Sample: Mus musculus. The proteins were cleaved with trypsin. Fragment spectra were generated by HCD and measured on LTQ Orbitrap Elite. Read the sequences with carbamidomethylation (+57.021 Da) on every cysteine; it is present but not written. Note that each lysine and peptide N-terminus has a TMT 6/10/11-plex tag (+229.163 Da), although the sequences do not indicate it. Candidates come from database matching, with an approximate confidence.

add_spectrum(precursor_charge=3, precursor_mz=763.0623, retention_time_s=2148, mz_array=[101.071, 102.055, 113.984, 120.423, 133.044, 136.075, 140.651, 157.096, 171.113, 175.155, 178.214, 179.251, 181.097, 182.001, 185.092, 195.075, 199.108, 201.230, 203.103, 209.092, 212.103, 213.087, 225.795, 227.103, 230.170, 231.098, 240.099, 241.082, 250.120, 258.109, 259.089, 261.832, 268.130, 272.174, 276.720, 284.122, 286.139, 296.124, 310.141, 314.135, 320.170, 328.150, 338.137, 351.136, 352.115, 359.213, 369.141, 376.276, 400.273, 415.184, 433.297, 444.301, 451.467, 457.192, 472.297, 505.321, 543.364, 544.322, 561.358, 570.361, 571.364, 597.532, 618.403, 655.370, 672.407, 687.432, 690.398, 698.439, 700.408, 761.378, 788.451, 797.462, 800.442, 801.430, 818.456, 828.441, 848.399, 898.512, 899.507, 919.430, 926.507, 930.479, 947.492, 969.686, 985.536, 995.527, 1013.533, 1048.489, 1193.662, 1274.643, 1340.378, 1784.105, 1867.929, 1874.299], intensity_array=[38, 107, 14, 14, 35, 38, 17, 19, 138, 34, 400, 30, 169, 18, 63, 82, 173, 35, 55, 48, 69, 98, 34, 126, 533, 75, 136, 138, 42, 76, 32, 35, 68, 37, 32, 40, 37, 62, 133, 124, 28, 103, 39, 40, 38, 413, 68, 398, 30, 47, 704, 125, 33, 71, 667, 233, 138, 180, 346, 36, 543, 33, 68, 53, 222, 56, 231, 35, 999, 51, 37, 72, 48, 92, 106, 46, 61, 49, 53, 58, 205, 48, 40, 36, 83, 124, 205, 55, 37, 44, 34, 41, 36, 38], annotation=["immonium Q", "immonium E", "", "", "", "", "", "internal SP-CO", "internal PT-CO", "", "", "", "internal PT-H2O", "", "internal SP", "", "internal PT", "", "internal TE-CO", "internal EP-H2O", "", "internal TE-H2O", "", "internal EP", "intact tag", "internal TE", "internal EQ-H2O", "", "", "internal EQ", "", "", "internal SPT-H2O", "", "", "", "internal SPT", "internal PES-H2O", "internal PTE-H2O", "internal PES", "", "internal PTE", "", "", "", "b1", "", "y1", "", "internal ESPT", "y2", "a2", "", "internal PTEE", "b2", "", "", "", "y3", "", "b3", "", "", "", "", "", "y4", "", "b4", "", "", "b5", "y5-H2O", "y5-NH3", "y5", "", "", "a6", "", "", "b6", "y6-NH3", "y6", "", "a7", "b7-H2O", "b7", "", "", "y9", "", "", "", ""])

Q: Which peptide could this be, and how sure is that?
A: ELVEPESPTEEQEQGK (secure, 99%)